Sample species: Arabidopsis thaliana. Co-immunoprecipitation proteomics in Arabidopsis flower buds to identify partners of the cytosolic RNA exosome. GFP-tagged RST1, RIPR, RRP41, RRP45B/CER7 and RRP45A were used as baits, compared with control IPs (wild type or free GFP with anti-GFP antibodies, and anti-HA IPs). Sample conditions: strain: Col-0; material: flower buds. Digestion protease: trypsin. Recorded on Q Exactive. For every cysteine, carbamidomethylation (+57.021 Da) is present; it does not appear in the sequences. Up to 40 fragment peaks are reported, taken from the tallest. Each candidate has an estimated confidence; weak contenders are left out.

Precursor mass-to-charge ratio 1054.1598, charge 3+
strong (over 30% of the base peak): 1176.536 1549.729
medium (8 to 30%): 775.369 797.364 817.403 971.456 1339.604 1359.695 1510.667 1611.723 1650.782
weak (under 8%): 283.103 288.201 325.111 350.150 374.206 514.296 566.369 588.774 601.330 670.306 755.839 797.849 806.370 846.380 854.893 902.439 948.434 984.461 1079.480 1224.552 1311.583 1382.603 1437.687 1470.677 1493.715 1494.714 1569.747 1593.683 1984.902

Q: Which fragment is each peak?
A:
- 288.201: y2
- 374.206: PLY internal
- 514.296: y4
- 588.774: y10^2+
- 601.330: y5
- 670.306: y11^2+
- 755.839: b12^2+
- 775.369: y13^2+
- 797.364: b13-H2O^2+
- 797.849: b13-NH3^2+
- 806.370: b13^2+
- 817.403: y7
- 846.380: b14-NH3^2+
- 854.893: b14^2+
- 902.439: b15-H2O^2+
- 948.434: y8
- 984.461: b16-NH3^2+
- 1079.480: y9
- 1176.536: y10
- 1224.552: b9
- 1311.583: b10
- 1339.604: y11
- 1382.603: b11
- 1510.667: b12
- 1549.729: y13
- 1593.683: b13-H2O
- 1611.723: b13
- 1650.782: y14
- 1984.902: b16

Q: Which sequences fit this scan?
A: (ac)-MWNQKHDLESAQTPLYPMMSESPELR, very strong, 99%

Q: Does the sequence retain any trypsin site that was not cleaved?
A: 1 left uncut: after K5.

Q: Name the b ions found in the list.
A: b9, b10, b11, b12, b13, b14 and b16.

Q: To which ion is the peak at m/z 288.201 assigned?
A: At m/z 288.201: y2, corresponding to the last 2 residues (LR), charge 1+.

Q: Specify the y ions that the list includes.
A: y2, y4, y5, y7, y8, y9, y10, y11, y13 and y14.